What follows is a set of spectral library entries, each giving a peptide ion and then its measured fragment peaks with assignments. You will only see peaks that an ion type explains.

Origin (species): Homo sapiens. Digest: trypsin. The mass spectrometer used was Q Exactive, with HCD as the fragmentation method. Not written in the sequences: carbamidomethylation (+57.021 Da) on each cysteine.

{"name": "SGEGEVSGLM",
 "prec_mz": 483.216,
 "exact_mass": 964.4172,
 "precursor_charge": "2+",
 "ions": {"72.081": [3.1, "imm. V"], "86.097": [56.7, "imm. L/I"], "102.055": [5.7, "imm. E"], "104.053": [30.4, "imm. M"], "117.066": [1.3, "a2"], "143.118": [4.7, "internal GL-CO"], "145.061": [7.1, "b2"], "150.058": [100.0, "y1"], "171.113": [3.0, "internal GL"], "187.071": [7.3, "internal GE"], "244.092": [2.7, "internal GEG"], "244.129": [3.0, "internal VSG"], "258.145": [10.3, "internal SGL"], "263.142": [7.0, "y2"], "274.103": [6.4, "b3"], "286.141": [2.9, "internal GEV"], "313.114": [1.0, "b4-H2O"], "331.125": [2.8, "b4"], "357.210": [1.3, "internal VSGL"], "407.196": [1.5, "y4"], "442.157": [7.3, "b5-H2O"], "460.168": [7.3, "b5"], "531.242": [4.3, "a6"], "541.224": [4.6, "b6-H2O"], "559.238": [3.2, "b6"], "675.293": [1.7, "a8"], "685.278": [10.4, "b8-H2O"], "703.287": [7.3, "b8"], "798.366": [4.5, "b9-H2O"], "816.368": [1.3, "b9"]}}
Match confidence: almost certain

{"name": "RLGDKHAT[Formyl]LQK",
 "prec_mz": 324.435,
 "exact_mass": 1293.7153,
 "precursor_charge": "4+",
 "ions": {"101.071": [19.5, "imm. Q"], "110.071": [43.8, "imm. H"], "112.087": [18.0, "imm. R-NH3"], "129.102": [100.0, "y1-H2O"], "130.086": [30.5, "y1-NH3"], "147.113": [30.0, "y1"], "209.103": [7.4, "internal HA"], "236.469": [27.2, "b6+++"], "242.150": [7.9, "internal LQ"], "242.197": [10.6, "a2"], "257.160": [14.9, "y2-H2O"], "258.144": [36.6, "y2-NH3"], "270.192": [26.4, "b2"], "275.171": [9.9, "y2"], "320.180": [9.7, "parent-NH3++++"], "320.429": [7.1, "parent-NH3++++ iso1"], "327.214": [15.4, "b3"], "342.516": [5.4, "y9+++"], "345.195": [78.1, "b6-H2O++"], "354.200": [27.6, "b6++"], "363.200": [7.0, "y6++"], "383.543": [6.2, "b10+++"], "388.256": [17.3, "y3"], "389.719": [19.5, "b7++"], "442.240": [42.3, "b4"], "445.236": [7.9, "b8-H2O++"], "454.239": [19.5, "b8++"], "484.761": [6.4, "y8++"], "499.287": [25.8, "y4-H2O"], "510.782": [20.6, "b9++"], "513.275": [6.8, "y9++"], "570.336": [18.6, "b5"], "588.335": [10.0, "y5"], "725.393": [10.6, "y6"]}}
Match confidence: highly likely